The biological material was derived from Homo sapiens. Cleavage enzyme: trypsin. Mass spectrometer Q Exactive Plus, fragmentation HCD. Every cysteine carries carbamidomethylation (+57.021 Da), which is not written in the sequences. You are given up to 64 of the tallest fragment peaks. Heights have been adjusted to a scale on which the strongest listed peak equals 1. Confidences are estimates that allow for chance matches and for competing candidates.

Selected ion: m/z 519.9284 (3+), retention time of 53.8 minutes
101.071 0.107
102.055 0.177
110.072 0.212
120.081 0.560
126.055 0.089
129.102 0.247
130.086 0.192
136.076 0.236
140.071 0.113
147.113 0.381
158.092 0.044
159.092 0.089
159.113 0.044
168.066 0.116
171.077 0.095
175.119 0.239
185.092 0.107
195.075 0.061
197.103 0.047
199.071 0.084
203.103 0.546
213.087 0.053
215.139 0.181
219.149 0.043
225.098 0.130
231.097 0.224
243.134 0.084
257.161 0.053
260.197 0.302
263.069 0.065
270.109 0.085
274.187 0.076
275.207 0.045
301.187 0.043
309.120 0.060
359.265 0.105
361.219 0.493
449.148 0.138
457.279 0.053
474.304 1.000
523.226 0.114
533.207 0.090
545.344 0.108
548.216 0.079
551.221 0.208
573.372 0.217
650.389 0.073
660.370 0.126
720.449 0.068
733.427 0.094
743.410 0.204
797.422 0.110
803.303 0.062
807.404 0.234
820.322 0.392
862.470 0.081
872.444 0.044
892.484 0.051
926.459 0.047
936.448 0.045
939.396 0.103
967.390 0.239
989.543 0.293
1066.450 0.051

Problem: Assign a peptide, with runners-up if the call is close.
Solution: ESQSHPGDFVLSVR
Est. probability: 99%

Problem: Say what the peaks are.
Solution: 175.119 (y1), 274.187 (y2), 361.219 (y3), 474.304 (y4), 573.372 (y5), 892.484 (y8), 989.543 (y9), 158.092 (y1-NH3), 257.161 (y2-NH3), 457.279 (y4-NH3), 199.071 (b2-H2O), 551.221 (b5-H2O), 820.322 (b8-H2O), 967.390 (b9-H2O), 1066.450 (b10-H2O), 102.055 (a1), 197.103 (int(SH-CO)), 225.098 (int(SH)), 270.109 (int(PGD)), 101.071 (immonium Q), 110.072 (immonium H), 120.081 (immonium F)
Another precursor seems to contribute: TEM[+15.9949]DWVLK, 2+, precursor 519.25. Ions: 147.113 (y1), 231.097 (b2), 260.197 (y2), 359.265 (y3), 545.344 (y4), 660.370 (y5), 807.404 (y6), 936.448 (y7)